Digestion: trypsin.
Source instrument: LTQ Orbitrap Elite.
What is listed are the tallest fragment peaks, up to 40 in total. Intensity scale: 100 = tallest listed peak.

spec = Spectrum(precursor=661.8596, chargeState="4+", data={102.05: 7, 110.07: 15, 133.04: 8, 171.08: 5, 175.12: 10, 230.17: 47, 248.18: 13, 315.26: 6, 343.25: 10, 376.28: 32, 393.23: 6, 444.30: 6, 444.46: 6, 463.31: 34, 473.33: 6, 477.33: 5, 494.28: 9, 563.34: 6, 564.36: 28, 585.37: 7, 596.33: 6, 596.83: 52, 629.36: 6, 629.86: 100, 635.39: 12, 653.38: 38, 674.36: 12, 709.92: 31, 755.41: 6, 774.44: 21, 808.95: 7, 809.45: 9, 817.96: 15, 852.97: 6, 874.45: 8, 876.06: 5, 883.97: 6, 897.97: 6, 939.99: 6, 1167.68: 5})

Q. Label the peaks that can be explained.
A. y1 +K[+229.1629] = 376.28, y2 +S = 463.31, y3 +T = 564.36, y4 +A = 635.39, b1 +[+229.1629]-Y = 393.23, b2 +T = 494.28, b6++ = 596.83, b7++ +I = 653.38, b8++ +L = 709.92, b9++ +E = 774.44, b10++ +S = 817.96, b11++ +C[+57.0215] = 897.97, b10-H2O++ = 808.95, b12-NH3++ = 939.99, a3 = 563.34, imm E = 102.05, imm C(cam) = 133.04, cleaved tag = 230.17, b10-H2O++ 13C = 809.45

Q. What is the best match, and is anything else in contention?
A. {"[+229.1629]-YTPEK[+229.1629]DILESC[+57.0215]TNATSK[+229.1629]": "99%"}

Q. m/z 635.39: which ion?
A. Assignment for m/z 635.39: y4, i.e. the last 4 residues (ATSK), charge 1+.

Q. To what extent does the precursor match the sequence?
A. The m/z should be 661.8581 in theory, so the error is +2.2 ppm.

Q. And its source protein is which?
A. Cationic amino acid transporter 2 (Slc7a2, B5D5N9), residues 444 to 460 (other genes whose proteins hold it: 2).